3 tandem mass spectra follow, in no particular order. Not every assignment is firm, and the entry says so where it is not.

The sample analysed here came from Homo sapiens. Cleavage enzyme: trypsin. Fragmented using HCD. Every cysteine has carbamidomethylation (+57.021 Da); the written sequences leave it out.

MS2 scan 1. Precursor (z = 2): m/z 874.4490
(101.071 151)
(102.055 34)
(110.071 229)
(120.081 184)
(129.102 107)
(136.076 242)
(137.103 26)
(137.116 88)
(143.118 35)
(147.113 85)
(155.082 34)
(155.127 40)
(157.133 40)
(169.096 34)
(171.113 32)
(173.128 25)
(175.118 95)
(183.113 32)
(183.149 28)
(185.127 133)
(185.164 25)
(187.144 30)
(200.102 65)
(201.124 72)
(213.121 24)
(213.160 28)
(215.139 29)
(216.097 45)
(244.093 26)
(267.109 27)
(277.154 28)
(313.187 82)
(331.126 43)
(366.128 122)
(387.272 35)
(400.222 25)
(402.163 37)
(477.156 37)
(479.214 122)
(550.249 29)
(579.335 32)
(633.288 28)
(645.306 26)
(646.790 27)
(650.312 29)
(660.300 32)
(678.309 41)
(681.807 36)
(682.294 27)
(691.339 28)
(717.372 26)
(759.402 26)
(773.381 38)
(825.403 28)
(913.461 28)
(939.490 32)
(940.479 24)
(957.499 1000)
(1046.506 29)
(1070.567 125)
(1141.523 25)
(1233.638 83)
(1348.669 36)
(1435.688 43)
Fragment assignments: 175.12 = y1 | 387.27 = y3 | 759.40 = y6 | 957.50 = y8 | 1070.57 = y9 | 1233.64 = y10 | 1348.67 = y11 | 1435.69 = y12 | 185.13 = b2 | 313.19 = b3 | 400.22 = b4 | 678.31 = b6 | 939.49 = y8-H2O | 940.48 = y8-NH3 | 660.30 = b6-H2O | 773.38 = b7-H2O | 157.13 = a2 | 650.31 = a6 | 185.16 = internal VL-CO | 200.10 = internal AQ | 213.16 = internal VL | 216.10 = internal QS | 277.15 = internal YI | 331.13 = internal QSD | 366.13 = internal SDY | 402.16 = internal AQSD | 479.21 = internal SDYI | 101.07 = Imm-Q | 136.08 = Imm-Y
Possible identities: {"IAQSDYIPTQQ(deam)DVLR": "50%", "IAQSDYIPTQ(deam)QDVLR": "50%"}
The site of the modification is ambiguous.
Measured neutral mass: 1746.883 Da

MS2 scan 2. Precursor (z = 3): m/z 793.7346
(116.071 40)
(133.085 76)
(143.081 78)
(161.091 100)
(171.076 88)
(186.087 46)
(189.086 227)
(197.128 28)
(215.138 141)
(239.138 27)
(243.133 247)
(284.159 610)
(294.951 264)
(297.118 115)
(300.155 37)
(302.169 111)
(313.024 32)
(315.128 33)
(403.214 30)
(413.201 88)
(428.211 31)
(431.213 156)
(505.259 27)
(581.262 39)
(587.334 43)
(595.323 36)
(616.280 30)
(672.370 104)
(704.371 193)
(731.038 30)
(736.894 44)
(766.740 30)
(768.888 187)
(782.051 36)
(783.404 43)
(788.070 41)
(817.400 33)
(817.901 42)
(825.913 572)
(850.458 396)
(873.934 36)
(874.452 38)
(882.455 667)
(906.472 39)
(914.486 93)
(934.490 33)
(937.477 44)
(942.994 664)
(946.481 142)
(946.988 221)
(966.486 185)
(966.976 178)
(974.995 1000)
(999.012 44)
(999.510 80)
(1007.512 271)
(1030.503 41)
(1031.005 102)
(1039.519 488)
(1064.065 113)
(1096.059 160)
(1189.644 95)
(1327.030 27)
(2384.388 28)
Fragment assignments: 587.33 = y10++ | 704.37 = y12++ | 768.89 = y13++ | 825.91 = y14++ | 882.46 = y15++ | 946.48 = y16++ | 975.00 = y17++ | 1039.52 = y18++ | 1096.06 = y19++ | 731.04 = y19+++ | 189.09 = b2 | 302.17 = b3 | 431.21 = b4 | 783.40 = y7-NH3 | 672.37 = y12-CH4SO++ | 736.89 = y13-CH4SO++ | 817.40 = y14-NH3++ | 850.46 = y15-CH4SO++ | 873.93 = y15-NH3++ | 914.49 = y16-CH4SO++ | 937.48 = y16-H2O++ | 942.99 = y17-CH4SO++ | 966.49 = y17-NH3++ | 1007.51 = y18-CH4SO++ | 1030.50 = y18-H2O++ | 1031.01 = y18-NH3++ | 1064.07 = y19-CH4SO++ | 171.08 = b2-H2O | 284.16 = b3-H2O | 413.20 = b4-H2O | 161.09 = a2 | 403.21 = a4 | 186.09 = internal GQ | 197.13 = internal TL-H2O | 215.14 = internal TL | 243.13 = internal LE | 297.12 = internal EGQ-H2O | 300.16 = internal LEG | 315.13 = internal EGQ | 428.21 = internal LEGQ | 817.90 = y14-NH3++ isotope | 946.99 = y16++ isotope
Possible identities: {"STLEGQLNESM(ox)FLLSSRPTPR": "90%"}
Share of listed intensity explained: 86%
Cleavages seen: 9 of 20
Measured neutral mass: 2378.182 Da

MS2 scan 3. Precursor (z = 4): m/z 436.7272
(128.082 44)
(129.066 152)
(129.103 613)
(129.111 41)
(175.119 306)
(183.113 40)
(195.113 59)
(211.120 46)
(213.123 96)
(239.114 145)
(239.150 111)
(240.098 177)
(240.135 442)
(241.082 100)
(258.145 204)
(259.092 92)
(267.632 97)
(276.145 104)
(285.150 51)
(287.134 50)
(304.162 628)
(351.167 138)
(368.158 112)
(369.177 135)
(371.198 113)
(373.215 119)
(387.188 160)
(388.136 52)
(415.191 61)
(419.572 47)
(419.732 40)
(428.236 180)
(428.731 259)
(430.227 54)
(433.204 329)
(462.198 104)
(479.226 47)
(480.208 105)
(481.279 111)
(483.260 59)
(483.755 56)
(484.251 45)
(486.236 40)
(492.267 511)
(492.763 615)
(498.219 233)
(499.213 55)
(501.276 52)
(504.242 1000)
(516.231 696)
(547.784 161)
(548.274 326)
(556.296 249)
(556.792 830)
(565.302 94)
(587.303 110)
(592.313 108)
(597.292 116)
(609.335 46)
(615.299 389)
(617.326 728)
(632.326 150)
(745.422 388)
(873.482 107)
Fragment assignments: 175.12 = y1 | 304.16 = y2 | 433.20 = y3 | 504.24 = y4 | 617.33 = y5 | 745.42 = y6 | 373.22 = y6++ | 873.48 = y7 | 501.28 = y8++ | 565.30 = y9++ | 258.15 = b2 | 387.19 = b3 | 516.23 = b4 | 615.30 = b5 | 287.13 = y2-NH3 | 415.19 = y3-H2O | 486.24 = y4-H2O | 428.24 = y7-H2O++ | 428.73 = y7-NH3++ | 492.27 = y8-H2O++ | 492.76 = y8-NH3++ | 556.30 = y9-H2O++ | 556.79 = y9-NH3++ | 240.14 = b2-H2O | 369.18 = b3-H2O | 498.22 = b4-H2O | 597.29 = b5-H2O | 587.30 = a5 | 241.08 = internal EE-H2O | 259.09 = internal EE | 388.14 = internal EEE | 484.25 = internal VQQQ
Possible identities: {"KEEEVQQQKLAEER": "99%"}
Share of listed intensity explained: 72%
Cleavages seen: 12 of 13
Measured neutral mass: 1742.880 Da